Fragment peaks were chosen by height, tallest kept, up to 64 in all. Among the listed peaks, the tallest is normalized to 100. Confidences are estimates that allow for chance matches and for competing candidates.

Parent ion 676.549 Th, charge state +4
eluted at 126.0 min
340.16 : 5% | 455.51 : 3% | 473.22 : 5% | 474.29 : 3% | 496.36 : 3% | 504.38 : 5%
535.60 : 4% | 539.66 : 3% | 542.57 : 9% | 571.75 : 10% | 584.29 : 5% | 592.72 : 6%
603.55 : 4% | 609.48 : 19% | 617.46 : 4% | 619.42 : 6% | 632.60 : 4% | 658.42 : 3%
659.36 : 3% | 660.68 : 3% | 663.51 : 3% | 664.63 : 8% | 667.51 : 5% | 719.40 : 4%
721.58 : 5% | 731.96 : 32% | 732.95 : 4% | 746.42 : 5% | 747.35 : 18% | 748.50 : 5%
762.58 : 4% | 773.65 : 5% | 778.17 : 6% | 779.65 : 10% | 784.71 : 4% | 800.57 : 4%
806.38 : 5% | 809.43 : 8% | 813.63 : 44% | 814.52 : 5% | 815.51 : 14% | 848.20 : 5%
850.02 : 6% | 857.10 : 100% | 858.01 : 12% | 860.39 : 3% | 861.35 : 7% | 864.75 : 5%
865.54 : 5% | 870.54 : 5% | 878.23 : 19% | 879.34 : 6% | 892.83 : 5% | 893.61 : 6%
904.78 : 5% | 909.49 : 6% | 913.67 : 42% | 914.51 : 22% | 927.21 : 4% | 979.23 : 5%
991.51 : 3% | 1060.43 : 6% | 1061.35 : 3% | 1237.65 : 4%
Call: (+57.02)-YFTDYMLSYDYDADKGWHDLK, likely, 70%
Peak identities:
731.96: y12²⁺
813.63: y13²⁺
542.57: y13³⁺
857.10: y14²⁺
571.75: y14³⁺
913.67: y15²⁺
609.48: y15³⁺
979.23: y16²⁺
779.65: y19³⁺
584.29: b4
747.35: b5
878.23: b6
991.51: b7
815.51: b19³⁺
865.54: y7-H2O
860.39: b6-H2O
340.16: a2
748.50: b5+i
879.34: b6+i

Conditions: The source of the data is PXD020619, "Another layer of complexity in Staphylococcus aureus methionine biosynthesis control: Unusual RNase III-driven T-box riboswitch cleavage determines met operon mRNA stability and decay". Sample origin: Staphylococcus aureus subsp. aureus str. Newman. Proteins were digested with trypsin. The technique used to fragment the peptides was CID. Low-resolution MS/MS; allow 0.5 m/z on fragment masses.